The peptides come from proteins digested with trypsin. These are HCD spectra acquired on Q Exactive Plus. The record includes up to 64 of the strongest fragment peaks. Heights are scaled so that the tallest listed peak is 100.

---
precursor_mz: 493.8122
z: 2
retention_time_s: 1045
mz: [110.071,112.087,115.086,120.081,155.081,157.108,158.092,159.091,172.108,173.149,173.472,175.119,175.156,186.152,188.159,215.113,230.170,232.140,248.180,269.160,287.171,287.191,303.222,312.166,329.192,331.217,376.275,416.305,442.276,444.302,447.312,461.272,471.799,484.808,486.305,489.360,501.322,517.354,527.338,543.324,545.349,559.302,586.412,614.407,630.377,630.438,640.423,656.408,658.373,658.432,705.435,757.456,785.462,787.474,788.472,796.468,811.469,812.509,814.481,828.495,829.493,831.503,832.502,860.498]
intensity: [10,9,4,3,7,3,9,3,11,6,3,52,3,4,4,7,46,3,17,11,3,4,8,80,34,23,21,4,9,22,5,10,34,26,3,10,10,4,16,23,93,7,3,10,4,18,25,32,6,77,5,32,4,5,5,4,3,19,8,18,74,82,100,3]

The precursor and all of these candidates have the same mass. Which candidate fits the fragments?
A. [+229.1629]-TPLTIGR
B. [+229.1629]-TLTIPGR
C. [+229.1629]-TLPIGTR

Best fit: B

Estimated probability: 99%
Annotation: 112.09 = immonium R-NH3, 155.08 = int PG, 157.11 = y1-H2O, 158.09 = y1-NH3, 175.12 = y1, 215.11 = y2-NH3, 230.17 = cleaved tag, 232.14 = y2, 303.22 = a1, 312.17 = y3-NH3, 329.19 = y3, 331.22 = b1, 416.31 = a2, 442.28 = y4, 444.30 = b2, 484.81 = prec-H2O++, 517.35 = a3, 527.34 = b3-H2O, 543.32 = y5, 545.35 = b3, 630.44 = a4, 640.42 = b4-H2O, 656.41 = y6, 658.43 = b4, 812.51 = b6